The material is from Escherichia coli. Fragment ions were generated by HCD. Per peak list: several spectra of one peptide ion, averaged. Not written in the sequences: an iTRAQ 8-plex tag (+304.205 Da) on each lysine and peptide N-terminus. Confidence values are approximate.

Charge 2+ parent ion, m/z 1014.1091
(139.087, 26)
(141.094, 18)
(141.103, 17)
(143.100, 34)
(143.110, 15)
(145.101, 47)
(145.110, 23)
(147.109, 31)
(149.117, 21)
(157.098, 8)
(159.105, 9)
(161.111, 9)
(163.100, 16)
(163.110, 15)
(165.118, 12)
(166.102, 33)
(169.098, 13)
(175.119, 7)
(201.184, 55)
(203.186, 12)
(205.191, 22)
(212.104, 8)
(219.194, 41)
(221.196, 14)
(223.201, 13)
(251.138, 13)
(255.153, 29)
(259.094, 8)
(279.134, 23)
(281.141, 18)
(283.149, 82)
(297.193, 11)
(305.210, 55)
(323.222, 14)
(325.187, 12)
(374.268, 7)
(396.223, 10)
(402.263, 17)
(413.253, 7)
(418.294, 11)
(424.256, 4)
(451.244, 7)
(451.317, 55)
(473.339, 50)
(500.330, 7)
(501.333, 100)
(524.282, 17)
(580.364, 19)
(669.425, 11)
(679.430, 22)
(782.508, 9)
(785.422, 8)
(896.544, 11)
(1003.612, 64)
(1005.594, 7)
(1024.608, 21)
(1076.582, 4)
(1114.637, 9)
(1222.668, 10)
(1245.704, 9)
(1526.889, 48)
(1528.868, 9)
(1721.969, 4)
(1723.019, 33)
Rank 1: PVPALNQPGGIVEK
Estimated probability: 99%
Other possibilities: none found
Monoisotopic mass: 2026.2036 Da
Explained intensity: 41%
Bonds covered: 9 of 13
Protein match: Large ribosomal subunit protein uL24 (rplX, P60624)
Protein positions: 48-61
Protein's organism: Escherichia coli
Stretches of unproven order: P3-A4, P8-I11
What each peak is:
(139.087, 26) ?
(141.094, 18) ?
(141.103, 17) ?
(143.100, 34) ?
(143.110, 15) ?
(145.101, 47) ?
(145.110, 23) ?
(147.109, 31) ?
(149.117, 21) ?
(157.098, 8) ?
(159.105, 9) ?
(161.111, 9) ?
(163.100, 16) ?
(163.110, 15) ?
(165.118, 12) ?
(166.102, 33) ?
(169.098, 13) ?
(175.119, 7) ?
(201.184, 55) ?
(203.186, 12) ?
(205.191, 22) ?
(212.104, 8) int. PGG
(219.194, 41) ?
(221.196, 14) ?
(223.201, 13) ?
(251.138, 13) ?
(255.153, 29) ?
(259.094, 8) ?
(279.134, 23) ?
(281.141, 18) ?
(283.149, 82) ?
(297.193, 11) ?
(305.210, 55) cleaved tag
(323.222, 14) ?
(325.187, 12) int. PGGI
(374.268, 7) a1
(396.223, 10) int. PALN
(402.263, 17) b1
(413.253, 7) ?
(418.294, 11) ?
(424.256, 4) int. PGGIV
(451.244, 7) ?
(451.317, 55) y1
(473.339, 50) a2
(500.330, 7) ?
(501.333, 100) b2
(524.282, 17) int. PALNQ
(580.364, 19) y2
(669.425, 11) b4
(679.430, 22) y3
(782.508, 9) b5
(785.422, 8) ?
(896.544, 11) b6
(1003.612, 64) y7
(1005.594, 7) p-NH3(2+)
(1024.608, 21) b7
(1076.582, 4) ?
(1114.637, 9) y8-NH3
(1222.668, 10) ?
(1245.704, 9) y9
(1526.889, 48) y12
(1528.868, 9) ?
(1721.969, 4) ?
(1723.019, 33) ?